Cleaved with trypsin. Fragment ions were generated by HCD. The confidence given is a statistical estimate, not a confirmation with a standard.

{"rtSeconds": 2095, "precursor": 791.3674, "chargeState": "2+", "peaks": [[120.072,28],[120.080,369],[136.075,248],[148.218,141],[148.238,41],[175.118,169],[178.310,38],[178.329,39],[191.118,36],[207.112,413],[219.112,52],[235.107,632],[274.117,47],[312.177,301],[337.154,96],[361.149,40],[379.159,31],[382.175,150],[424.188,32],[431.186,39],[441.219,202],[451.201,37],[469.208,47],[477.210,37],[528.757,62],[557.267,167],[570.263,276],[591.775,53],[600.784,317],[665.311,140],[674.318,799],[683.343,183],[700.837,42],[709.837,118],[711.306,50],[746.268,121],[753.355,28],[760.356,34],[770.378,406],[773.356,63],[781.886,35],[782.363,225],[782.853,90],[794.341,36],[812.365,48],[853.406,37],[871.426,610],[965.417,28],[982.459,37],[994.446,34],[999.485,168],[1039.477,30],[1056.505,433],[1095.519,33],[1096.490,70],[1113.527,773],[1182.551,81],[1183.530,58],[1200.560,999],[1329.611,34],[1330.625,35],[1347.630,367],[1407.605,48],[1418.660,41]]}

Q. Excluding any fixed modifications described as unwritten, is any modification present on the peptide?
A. The answer is no.

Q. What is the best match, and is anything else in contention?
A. YAFSGGQTSIEEHR
P(correct): 0.99

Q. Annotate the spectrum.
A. 120.080 is imm. F, 136.075 is imm. Y, 175.118 is y1, 191.118 is AF-CO internal, 207.112 is a2, 219.112 is AF internal, 235.107 is b2, 312.177 is y2, 382.175 is b3, 441.219 is y3, 451.201 is b4-H2O, 469.208 is b4, 528.757 is y9++, 557.267 is y10++, 570.263 is y4, 591.775 is y11-H2O++, 600.784 is y11++, 665.311 is y12-H2O++, 674.318 is y12++, 683.343 is y5, 700.837 is y13-H2O++, 709.837 is y13++, 711.306 is b7, 753.355 is y6-NH3, 770.378 is y6, 782.363 is p-H2O++, 782.853 is p-NH3++, 794.341 is b8-H2O, 871.426 is y7, 982.459 is y8-NH3, 999.485 is y8, 1039.477 is y9-NH3, 1056.505 is y9, 1095.519 is y10-H2O, 1113.527 is y10, 1182.551 is y11-H2O, 1183.530 is y11-NH3, 1200.560 is y11, 1329.611 is y12-H2O, 1330.625 is y12-H2O 13C, 1347.630 is y12, 1407.605 is b13, 1418.660 is y13

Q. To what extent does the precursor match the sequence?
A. Expected m/z 791.3682; deviation -1.1 ppm.

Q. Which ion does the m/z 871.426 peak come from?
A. mz=871.426; ion=y7; description=the last 7 residues (TSIEEHR), charge 1+

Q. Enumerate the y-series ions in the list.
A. y1, y2, y3, y4, y5, y6, y7, y8, y9, y10, y11, y12 and y13.

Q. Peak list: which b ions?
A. b2, b3, b4, b7 and b13.